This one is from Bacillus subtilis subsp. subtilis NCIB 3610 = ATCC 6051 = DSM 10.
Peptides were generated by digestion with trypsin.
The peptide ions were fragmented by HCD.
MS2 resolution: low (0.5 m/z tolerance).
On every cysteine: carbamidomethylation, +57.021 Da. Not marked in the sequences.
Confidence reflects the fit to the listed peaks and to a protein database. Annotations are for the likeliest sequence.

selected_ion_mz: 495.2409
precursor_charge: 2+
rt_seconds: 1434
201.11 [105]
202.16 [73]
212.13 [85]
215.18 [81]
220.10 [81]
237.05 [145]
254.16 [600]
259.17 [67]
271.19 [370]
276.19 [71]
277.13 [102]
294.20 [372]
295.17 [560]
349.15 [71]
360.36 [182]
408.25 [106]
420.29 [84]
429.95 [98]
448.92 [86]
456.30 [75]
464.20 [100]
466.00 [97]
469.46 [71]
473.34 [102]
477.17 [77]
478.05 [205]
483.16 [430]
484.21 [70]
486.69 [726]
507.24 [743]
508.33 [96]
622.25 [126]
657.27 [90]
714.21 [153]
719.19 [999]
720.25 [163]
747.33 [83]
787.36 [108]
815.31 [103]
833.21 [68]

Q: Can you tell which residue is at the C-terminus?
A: Arginine, written R.

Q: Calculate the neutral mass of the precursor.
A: The m/z less the proton mass (1.00728), all multiplied by 2, is 988.467 Da.

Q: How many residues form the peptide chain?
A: The peptide has 9 residues.

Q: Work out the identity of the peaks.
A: y5^2 or b2-NH3 = 254.16, y2-NH3 = 259.17, b2 = 271.19, y2 = 276.19, y7^2 = 360.36, b8^2 = 408.25, y4 = 420.29, b4 = 483.16, b4 iso1 = 484.21, precursor-H2O^2 = 486.69, y5 = 507.24, y5 iso1 = 508.33, y6 = 622.25, b6 = 657.27, b7 = 714.21, y7 = 719.19, y7 iso1 = 720.25, a8 = 787.36, b8 = 815.31

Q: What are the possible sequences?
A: NRPDSSGTR
Confidence: very strong
Alternative assignments: -

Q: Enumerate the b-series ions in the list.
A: b2, b4, b6, b7 and b8.